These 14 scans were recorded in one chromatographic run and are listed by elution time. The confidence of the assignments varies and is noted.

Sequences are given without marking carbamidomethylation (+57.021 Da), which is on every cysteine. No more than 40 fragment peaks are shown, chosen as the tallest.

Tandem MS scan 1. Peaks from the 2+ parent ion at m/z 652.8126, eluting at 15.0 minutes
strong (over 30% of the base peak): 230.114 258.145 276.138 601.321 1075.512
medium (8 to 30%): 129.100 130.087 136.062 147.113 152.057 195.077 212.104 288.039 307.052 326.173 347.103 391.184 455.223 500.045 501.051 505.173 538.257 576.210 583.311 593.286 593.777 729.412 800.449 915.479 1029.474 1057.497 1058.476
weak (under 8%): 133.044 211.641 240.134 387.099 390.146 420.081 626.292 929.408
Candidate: TQCDAKPLDEK, secure, 99%
Molecular formula: C53H89N15O21S
Fragment annotation: 601.321 (y5); 1075.512 (y9); 230.114 (b2); 258.145 (y2-H2O); 915.479 (y8); 347.103 (internal CDA); 1029.474 (b9); 800.449 (y7); 593.777 (y10-NH3 2+); 538.257 (y9 2+); 147.113 (y1); 729.412 (y6); 391.184 (y3); 130.087 (y1-NH3); 576.210 (b5); 326.173 (internal PLD); 583.311 (y5-H2O); 212.104 (b2-H2O); 593.286 (y10-H2O 2+); 1058.476 (y9-NH3); 505.173 (b4); 1057.497 (y9-H2O); 390.146 (b3); 133.044 (imm. C(cam))

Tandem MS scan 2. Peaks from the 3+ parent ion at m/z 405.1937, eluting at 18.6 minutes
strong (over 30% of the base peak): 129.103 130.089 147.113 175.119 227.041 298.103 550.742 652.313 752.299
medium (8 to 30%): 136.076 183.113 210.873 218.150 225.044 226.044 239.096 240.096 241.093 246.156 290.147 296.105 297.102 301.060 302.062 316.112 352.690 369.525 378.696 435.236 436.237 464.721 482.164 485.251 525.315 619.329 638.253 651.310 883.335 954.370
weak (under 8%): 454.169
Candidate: IGDGDHGVNMAK, secure, 99%
Molecular formula: C49H80N16O18S
Fragment annotation: 129.103 (y1-H2O); 550.742 (y11 2+); 147.113 (y1); 619.329 (y6); 218.150 (y2); 378.696 (y7 2+); 464.721 (y9 2+)

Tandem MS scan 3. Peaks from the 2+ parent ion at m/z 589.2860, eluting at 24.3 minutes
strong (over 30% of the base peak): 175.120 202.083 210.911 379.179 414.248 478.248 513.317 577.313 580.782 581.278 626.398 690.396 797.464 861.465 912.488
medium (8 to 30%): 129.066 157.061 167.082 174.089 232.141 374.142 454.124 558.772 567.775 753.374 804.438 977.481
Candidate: NSDGNLVVM[Oxidation]GR, secure, 99%
Molecular formula: C46H80N16O18S
Fragment annotation: 478.248 (y4); 577.313 (y5); 513.317 (y5-CH4SO); 414.248 (y4-CH4SO); 202.083 (b2); 797.464 (y8-CH4SO); 626.398 (y6-CH4SO); 690.396 (y6); 861.465 (y8); 580.782 (precursor-NH3 2+); 175.120 (y1); 912.488 (y9-CH4SO); 379.179 (y3); 232.141 (y2); 174.089 (a2); 804.438 (y7)

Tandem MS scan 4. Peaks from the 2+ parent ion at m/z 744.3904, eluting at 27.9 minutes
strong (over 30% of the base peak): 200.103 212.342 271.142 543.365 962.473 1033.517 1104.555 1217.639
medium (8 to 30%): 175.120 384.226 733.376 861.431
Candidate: AAQLAATQSEQIEK, probable, 90%
Molecular formula: C62H106N18O24
Fragment annotation: 271.142 (b3); 1104.555 (y10); 1033.517 (y9); 962.473 (y8); 1217.639 (y11); 200.103 (internal AQ); 861.431 (y7); 733.376 (y6); 384.226 (b4)

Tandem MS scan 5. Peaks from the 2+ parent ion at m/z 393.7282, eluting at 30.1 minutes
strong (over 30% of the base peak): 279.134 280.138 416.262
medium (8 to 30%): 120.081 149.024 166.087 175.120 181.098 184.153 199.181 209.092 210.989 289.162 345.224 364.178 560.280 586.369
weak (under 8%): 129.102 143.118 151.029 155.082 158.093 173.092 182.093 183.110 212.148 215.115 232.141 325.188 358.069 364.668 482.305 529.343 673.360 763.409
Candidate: EAGLALGR, secure, 99%
Molecular formula: C33H59N11O11
Fragment annotation: 416.262 (y4); 175.120 (y1); 586.369 (y6); 345.224 (y3); 232.141 (y2); 173.092 (a2); 215.115 (y2-NH3); 158.093 (y1-NH3); 529.343 (y5)

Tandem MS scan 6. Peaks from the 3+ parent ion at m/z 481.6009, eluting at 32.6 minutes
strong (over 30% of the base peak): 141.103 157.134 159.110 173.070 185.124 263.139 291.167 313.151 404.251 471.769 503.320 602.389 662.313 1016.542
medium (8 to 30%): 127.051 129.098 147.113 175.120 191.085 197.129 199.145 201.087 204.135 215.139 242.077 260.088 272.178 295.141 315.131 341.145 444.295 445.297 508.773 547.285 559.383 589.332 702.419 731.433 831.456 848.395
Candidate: LAELGGAEINEAKK, probable, 90%
Molecular formula: C62H107N17O22
Fragment annotation: 1016.542 (y10); 157.134 (a2); 589.332 (y5); 508.773 (y10 2+); 831.456 (y7); 702.419 (y6); 147.113 (y1)
Another precursor seems to contribute: GDSVVVLSGK, charge 2, m/z 480.77; its peaks: 204.135 (y2); 260.088 (b3); 291.167 (y3); 404.251 (y4); 503.320 (y5); 602.389 (y6)

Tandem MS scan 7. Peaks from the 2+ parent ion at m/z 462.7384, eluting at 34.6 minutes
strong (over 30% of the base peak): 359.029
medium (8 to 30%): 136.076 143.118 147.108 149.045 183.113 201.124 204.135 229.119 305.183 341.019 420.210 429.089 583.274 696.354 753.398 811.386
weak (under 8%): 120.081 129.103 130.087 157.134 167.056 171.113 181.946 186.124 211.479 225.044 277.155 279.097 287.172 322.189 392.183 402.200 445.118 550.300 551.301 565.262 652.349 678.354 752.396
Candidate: LDIYDTGK, secure, 99%
Molecular formula: C41H65N9O15
Fragment annotation: 305.183 (y3); 583.274 (y5); 811.386 (y7); 201.124 (a2); 696.354 (y6); 420.210 (y4); 229.119 (b2); 204.135 (y2); 136.076 (imm. Y); 129.103 (y1-H2O); 130.087 (y1-NH3); 392.183 (internal DIY); 565.262 (y5-H2O); 402.200 (y4-H2O); 287.172 (y3-H2O); 277.155 (internal IY); 186.124 (y2-H2O); 279.097 (internal YD); 678.354 (y6-H2O)

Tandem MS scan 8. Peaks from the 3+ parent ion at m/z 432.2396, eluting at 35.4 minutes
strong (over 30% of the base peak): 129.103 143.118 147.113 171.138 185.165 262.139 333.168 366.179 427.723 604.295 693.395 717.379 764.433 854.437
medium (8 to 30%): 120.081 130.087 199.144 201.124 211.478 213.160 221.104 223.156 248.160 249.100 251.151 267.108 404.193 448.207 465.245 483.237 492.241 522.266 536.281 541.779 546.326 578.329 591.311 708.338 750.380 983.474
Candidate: IVVEHLGVDADK, secure, 99%
Molecular formula: C57H95N15O19
Fragment annotation: 185.165 (a2); 604.295 (y6); 717.379 (y7); 427.723 (y8 2+); 366.179 (internal VEH); 147.113 (y1); 129.103 (y1-H2O); 854.437 (y8); 262.139 (y2); 130.087 (y1-NH3); 249.100 (internal EH-H2O); 541.779 (y10 2+); 267.108 (internal EH); 251.151 (internal HL); 983.474 (y9); 448.207 (y4); 213.160 (b2); 591.311 (y11 2+); 223.156 (internal HL-CO); 483.237 (y9-H2O 2+); 199.144 (internal VV); 578.329 (b5); 492.241 (y9 2+); 465.245 (internal VVEH)

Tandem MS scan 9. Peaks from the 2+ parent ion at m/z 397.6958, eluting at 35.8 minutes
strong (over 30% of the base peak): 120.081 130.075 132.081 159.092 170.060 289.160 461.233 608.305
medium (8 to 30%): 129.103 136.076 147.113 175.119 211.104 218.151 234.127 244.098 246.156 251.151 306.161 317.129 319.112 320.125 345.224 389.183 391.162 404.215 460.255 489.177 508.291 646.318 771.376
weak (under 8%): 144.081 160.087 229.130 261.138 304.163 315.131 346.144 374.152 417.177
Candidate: WFGDAAK, secure, 99%
Molecular formula: C38H51N9O10
Fragment annotation: 159.092 (imm. W); 608.305 (y6); 461.233 (y5); 120.081 (imm. F); 147.113 (y1); 129.103 (y1-H2O); 218.151 (y2); 320.125 (internal FGD); 389.183 (precursor-NH3 2+); 306.161 (a2); 404.215 (y4); 391.162 (internal FGDA); 315.131 (internal GDAA)

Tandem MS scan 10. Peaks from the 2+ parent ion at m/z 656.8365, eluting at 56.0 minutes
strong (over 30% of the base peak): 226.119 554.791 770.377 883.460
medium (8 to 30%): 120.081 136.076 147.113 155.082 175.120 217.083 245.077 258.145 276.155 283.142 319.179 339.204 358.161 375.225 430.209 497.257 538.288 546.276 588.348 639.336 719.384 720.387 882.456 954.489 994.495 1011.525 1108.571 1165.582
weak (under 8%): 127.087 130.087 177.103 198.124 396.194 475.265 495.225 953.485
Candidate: FGPQIMTYVEK, secure, 99%
Molecular formula: C61H93N13O17S
Fragment annotation: 883.460 (y7); 770.377 (y6); 226.119 (internal PQ); 554.791 (y9 2+); 120.081 (imm. F); 1011.525 (y8); 546.276 (y9-NH3 2+); 639.336 (y5); 994.495 (y8-NH3); 276.155 (y2); 258.145 (y2-H2O); 339.204 (internal PQI); 147.113 (y1); 538.288 (y4); 375.225 (y3); 283.142 (internal GPQ); 136.076 (imm. Y); 155.082 (internal GP); 1108.571 (y9); 430.209 (b4); 497.257 (y8-H2O 2+); 198.124 (internal PQ-CO); 127.087 (internal GP-CO); 130.087 (y1-NH3); 177.103 (a2); 495.225 (internal MTYV)

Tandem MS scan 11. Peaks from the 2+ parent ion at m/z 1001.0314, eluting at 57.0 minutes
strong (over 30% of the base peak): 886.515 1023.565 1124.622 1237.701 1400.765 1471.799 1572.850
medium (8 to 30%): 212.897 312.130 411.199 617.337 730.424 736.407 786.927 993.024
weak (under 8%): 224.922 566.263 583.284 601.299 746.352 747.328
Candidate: GANSVTAYITHGVLSGGAVAR, probable, 90%
Molecular formula: C86H141N27O28
Fragment annotation: 1124.622 (y12); 1023.565 (y11); 1572.850 (y16); 1237.701 (y13); 1400.765 (y14); 886.515 (y10); 1471.799 (y15); 617.337 (y7); 786.927 (y16 2+); 736.407 (y15 2+); 312.130 (b4-H2O); 730.424 (y8); 411.199 (b5-H2O); 583.284 (b7-H2O); 601.299 (b7); 747.328 (b8-NH3); 746.352 (b8-H2O)

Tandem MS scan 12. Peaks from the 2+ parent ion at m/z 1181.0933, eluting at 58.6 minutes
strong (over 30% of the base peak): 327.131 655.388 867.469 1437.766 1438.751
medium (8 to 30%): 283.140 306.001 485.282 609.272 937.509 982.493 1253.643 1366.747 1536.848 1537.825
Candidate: SEPNDPNAVALATVDPDGLPNVR, probable, 90%
Molecular formula: C100H161N29O37
Fragment annotation: 867.469 (y8); 327.131 (internal PND); 655.388 (y6); 1437.766 (y14); 1253.643 (y12); 485.282 (y4); 1536.848 (y15); 982.493 (y9); 283.140 (internal PNA)

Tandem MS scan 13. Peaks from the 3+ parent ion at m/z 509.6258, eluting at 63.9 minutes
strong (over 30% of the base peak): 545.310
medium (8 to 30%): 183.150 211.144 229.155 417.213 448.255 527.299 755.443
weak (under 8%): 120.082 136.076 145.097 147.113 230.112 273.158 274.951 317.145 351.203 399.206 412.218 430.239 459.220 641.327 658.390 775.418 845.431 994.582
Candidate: TQSLTAGLPIPPGFK, secure, 99%
Molecular formula: C71H115N17O20
Fragment annotation: 545.310 (y5); 183.150 (internal LP-CO); 755.443 (y7); 448.255 (y4); 211.144 (internal LP); 230.112 (b2); 120.082 (imm. F); 641.327 (b7-H2O); 412.218 (b4-H2O); 351.203 (y3); 658.390 (y6); 317.145 (b3); 273.158 (y5 2+); 147.113 (y1)

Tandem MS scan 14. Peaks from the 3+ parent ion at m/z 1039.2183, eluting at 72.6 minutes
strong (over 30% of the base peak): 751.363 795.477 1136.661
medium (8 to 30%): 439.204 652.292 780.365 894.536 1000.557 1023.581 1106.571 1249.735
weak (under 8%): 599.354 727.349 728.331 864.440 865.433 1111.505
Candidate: MNIDAISIGSNPPEDVNVIIEVPVGGQPIK, uncertain, 60%
Fragment annotation: 795.477 (y8); 1136.661 (y11); 1023.581 (y10); 894.536 (y9); 1000.557 (y19 2+); 1249.735 (y12); 652.292 (internal PPEDVN); 599.354 (y6); 727.349 (b7-H2O); 728.331 (b7-NH3)

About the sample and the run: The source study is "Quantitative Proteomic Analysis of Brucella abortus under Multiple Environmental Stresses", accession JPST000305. Sample organism: Brucella abortus. The sample: strain: 104-M; material: cells. Protease: trypsin. What were the spectra measured on? Q Exactive.